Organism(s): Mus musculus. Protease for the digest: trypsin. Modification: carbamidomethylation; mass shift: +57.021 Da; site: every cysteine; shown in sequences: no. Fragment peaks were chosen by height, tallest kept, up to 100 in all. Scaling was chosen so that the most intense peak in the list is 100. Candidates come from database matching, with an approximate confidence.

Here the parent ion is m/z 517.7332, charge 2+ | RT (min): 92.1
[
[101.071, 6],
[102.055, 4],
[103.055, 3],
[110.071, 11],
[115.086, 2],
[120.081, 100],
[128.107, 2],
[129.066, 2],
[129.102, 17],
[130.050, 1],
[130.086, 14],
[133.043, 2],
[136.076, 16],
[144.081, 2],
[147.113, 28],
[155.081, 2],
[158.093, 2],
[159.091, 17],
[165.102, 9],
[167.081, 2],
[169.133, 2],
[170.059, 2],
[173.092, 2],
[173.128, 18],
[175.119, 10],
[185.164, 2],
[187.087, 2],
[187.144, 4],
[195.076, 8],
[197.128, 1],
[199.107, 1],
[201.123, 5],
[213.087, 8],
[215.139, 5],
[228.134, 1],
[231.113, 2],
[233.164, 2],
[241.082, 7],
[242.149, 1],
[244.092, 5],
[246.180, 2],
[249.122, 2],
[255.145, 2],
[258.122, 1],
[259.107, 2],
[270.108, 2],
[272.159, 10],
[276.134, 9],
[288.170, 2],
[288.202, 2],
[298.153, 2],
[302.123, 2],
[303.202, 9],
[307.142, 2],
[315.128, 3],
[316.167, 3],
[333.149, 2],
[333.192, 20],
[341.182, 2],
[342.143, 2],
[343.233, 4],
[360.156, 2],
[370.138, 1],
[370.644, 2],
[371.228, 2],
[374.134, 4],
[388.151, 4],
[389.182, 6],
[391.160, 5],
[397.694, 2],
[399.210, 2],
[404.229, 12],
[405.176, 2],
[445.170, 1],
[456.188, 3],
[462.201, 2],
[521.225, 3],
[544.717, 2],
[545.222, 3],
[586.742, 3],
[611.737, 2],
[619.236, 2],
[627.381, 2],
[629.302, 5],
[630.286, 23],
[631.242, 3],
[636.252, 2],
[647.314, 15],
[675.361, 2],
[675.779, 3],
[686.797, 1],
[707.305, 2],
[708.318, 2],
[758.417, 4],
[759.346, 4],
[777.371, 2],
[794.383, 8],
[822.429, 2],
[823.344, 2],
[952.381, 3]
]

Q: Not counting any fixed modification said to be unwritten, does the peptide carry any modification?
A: Yes, this peptide has cyclisation to pyroglutamate on the N-terminus.

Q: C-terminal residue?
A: K (lysine).

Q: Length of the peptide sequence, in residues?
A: The peptide has 8 residues.

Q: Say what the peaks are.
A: y(1) +K 147.113, y(2) +W 333.192, y(3) +A 404.229, y(5) +QD 647.314, y(6) +F 794.383, y(6)^2+ 397.694, b(2) +(-17.03)-QE 241.082, b(3) +F 388.151, y(1)-H2O 129.102, y(1)-NH3 130.086, y(2)-NH3 316.167, y(5)-H2O 629.302, y(5)-NH3 630.286, y(6)-NH3^2+ 389.182, b(3)-H2O 370.138, a(2) 213.087, a(3) 360.156, internal QD 244.092, internal AW 258.122, internal FQ 276.134, internal QDA 315.128, internal FQD 391.160, internal EFQ 405.176, internal FQDA 462.201, immonium Q 101.071, immonium E 102.055, immonium F 120.081, immonium W 159.091

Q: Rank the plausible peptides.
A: (-17.03)-QEFQDAWK
Match confidence: very high, 99%
Other contenders: none

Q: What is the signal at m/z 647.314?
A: Peak at m/z 647.314, assigned y(5): the last 5 residues (QDAWK), charge 1+.